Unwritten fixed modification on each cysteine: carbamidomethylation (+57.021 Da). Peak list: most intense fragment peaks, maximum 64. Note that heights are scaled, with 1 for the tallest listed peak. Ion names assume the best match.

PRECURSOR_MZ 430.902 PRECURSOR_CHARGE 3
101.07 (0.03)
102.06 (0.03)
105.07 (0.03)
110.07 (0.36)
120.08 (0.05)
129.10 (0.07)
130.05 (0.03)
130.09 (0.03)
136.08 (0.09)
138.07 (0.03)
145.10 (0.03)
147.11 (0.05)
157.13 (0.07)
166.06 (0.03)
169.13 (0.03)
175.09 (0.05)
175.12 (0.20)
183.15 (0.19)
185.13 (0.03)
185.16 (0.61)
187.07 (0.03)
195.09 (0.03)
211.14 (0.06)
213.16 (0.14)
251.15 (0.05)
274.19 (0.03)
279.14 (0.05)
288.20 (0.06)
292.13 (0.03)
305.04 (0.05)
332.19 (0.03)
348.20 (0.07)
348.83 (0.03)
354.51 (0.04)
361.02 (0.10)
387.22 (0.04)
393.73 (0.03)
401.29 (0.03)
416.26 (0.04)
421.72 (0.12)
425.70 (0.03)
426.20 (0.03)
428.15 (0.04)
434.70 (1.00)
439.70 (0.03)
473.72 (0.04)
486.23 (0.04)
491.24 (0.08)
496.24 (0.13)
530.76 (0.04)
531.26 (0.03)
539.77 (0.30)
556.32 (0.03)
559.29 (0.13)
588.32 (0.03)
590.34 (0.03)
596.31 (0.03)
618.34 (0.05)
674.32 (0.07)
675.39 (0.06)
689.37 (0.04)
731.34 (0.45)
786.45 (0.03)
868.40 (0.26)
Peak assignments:
110.07  H immonium
175.12  y1+
183.15  internal-LP-CO
185.16  a2+
195.09  internal-HG
211.14  internal-LP
213.16  b2+
251.15  internal-IH
274.19  y2+
348.20  internal-PIH
425.70  y8-H2O++
426.20  y8-H2O++ M+1
434.70  y8++
491.24  y9++
530.76  y10-H2O++
531.26  y10-NH3++
539.77  y10++
559.29  y5+
596.31  y11++
674.32  y6+
731.34  y7+
868.40  y8+
Rank 1: VLPIHGDGNNVR - 0.99
Modifications: none; Monoisotopic mass: 1289.6840 Da; Bond coverage: 9 of 11; Species: Marchantia polymorpha; Order not shown by the fragments: G8-N10

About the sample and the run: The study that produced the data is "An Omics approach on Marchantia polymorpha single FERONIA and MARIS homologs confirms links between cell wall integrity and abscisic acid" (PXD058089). Biological source: Marchantia polymorpha. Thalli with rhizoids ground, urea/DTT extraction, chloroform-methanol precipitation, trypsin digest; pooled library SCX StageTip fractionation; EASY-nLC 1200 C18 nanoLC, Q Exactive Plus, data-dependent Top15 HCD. Recorded for this sample: run type: fraction series; material: thallus with rhizoids; pooled conditions: Tak-1, Tak-2, Mpfer-1, Mpmri-1; extract: strong cation exchange fractionation; fraction: SCX fraction 8. The enzyme used for digestion was trypsin. Fragmentation was carried out by HCD, with Q Exactive Plus as the instrument.